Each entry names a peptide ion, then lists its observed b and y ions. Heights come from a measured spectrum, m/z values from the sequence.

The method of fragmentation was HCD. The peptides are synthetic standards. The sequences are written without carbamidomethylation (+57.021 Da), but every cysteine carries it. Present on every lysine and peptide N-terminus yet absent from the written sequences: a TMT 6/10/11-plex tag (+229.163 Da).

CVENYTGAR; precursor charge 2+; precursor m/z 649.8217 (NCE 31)
- 175.119   99 "y1"
- 303.178   16 "y3"
- 390.201   78 "b1"
- 404.225   14 "y4"
- 489.269   32 "b2"
- 618.312   73 "b3"
- 681.331   67 "y6"
- 732.355   92 "b4"
- 810.374   72 "y7"
- 895.418   78 "b5"
- 909.442   100 "y8"
- 996.466   64 "b6"
- 1053.487   58 "b7"
- 1124.524   94 "b8"

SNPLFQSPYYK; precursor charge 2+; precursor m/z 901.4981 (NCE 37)
- 317.202   37 "b1"
- 376.276   89 "y1"
- 431.245   86 "b2"
- 528.298   30 "b3"
- 539.339   43 "y2"
- 641.382   57 "b4"
- 686.379   1 "y9^2"
- 702.402   9 "y3"
- 788.450   39 "b5"
- 799.455   100 "y4"
- 886.487   56 "y5"
- 916.509   37 "b6"
- 1003.541   27 "b7"
- 1014.546   20 "y6"
- 1100.594   2 "b8"
- 1161.614   23 "y7"
- 1263.657   4 "b9"
- 1274.698   5 "y8"
- 1371.751   19 "y9"
- 1426.720   3 "b10"
- 1485.794   2 "y10"

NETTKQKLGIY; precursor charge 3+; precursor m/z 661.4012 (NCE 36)
- 182.081   19 "y1"
- 295.165   7 "y2"
- 344.213   93 "b1"
- 473.256   100 "b2"
- 516.808   48 "b5^2"
- 574.303   48 "b3"
- 580.837   56 "b6^2"
- 654.426   37 "y7^2"
- 675.351   41 "b4"
- 704.950   33 "y8^2"
- 755.474   89 "y9^2"
- 759.466   15 "b7^2"
- 816.008   19 "b8^2"
- 819.995   74 "y10^2"
- 844.519   30 "b9^2"
- 950.587   59 "y6"
- 1032.609   11 "b5"
- 1160.668   11 "b6"

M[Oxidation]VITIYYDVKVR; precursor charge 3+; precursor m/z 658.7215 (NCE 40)
- 175.119   69 "y1"
- 274.187   7 "y2"
- 316.226   5 "y3^2"
- 365.760   100 "y4^2"
- 377.206   16 "b1"
- 423.274   7 "y5^2"
- 476.274   14 "b2"
- 504.806   7 "y6^2"
- 586.337   16 "y7^2"
- 589.358   10 "b3"
- 631.445   7 "y3"
- 642.879   22 "y8^2"
- 690.406   19 "b4"
- 693.403   15 "y9^2"
- 730.514   33 "y4"
- 749.945   15 "y10^2"
- 799.479   12 "y11^2"
- 803.490   8 "b5"
- 845.541   25 "y5"
- 900.523   3 "b11^2"
- 966.553   4 "b6"
- 1008.604   36 "y6"
- 1171.667   52 "y7"
- 1284.751   21 "y8"
- 1385.799   32 "y9"
- 1498.883   10 "y10"
- 1597.952   10 "y11"